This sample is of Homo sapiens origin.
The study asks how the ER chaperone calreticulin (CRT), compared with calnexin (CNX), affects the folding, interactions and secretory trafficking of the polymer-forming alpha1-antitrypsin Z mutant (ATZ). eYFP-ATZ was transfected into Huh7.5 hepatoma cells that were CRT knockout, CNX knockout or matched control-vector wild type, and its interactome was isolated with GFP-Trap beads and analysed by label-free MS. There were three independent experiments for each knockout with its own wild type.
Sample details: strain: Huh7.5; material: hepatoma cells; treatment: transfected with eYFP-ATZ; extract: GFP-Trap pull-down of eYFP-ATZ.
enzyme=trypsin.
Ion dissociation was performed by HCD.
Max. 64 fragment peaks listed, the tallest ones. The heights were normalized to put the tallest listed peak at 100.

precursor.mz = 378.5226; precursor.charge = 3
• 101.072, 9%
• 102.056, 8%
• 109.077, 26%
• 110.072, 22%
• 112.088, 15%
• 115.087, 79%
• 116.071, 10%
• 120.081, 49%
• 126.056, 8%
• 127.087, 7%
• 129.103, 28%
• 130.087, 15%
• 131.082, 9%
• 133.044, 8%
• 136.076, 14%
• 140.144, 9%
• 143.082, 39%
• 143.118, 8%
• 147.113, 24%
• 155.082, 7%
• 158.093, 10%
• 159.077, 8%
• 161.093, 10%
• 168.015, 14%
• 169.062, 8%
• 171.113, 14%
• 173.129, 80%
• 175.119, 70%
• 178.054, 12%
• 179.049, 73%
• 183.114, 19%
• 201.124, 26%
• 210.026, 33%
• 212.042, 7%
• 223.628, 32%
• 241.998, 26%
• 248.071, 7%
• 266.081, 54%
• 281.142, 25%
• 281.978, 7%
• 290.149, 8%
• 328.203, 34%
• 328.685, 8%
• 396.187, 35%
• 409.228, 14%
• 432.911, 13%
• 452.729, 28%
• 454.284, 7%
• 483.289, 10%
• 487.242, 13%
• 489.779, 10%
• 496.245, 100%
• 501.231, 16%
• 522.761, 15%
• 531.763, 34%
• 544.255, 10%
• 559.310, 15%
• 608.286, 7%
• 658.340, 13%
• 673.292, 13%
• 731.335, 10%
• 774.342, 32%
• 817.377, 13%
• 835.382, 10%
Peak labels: y1 +R 175.119, y2 +D 290.149, y3 2+ +R 223.628, y4 2+ +D 281.142, y6 2+ +TE 396.187, y7 2+ +L 452.729, y8 2+ +S 496.245, y9 2+ +A 531.763, b2 +AA 143.082, y1-NH3 158.093, y4-NH3 544.255, y5-NH3 673.292, y6-NH3 774.342, y8-H2O 2+ 487.242, y9-H2O 2+ 522.761, a2 115.087, imm(E) 102.056, imm(R-NH3) 112.088
Peptide: AASLTEDRDR, confident
Theoretical neutral mass: 1132.5473 Da
Precursor mass error: -1.1 ppm
Intensity explained: 40%
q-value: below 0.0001
Protein's organism: Homo sapiens
Stretches of unproven order: T5-E6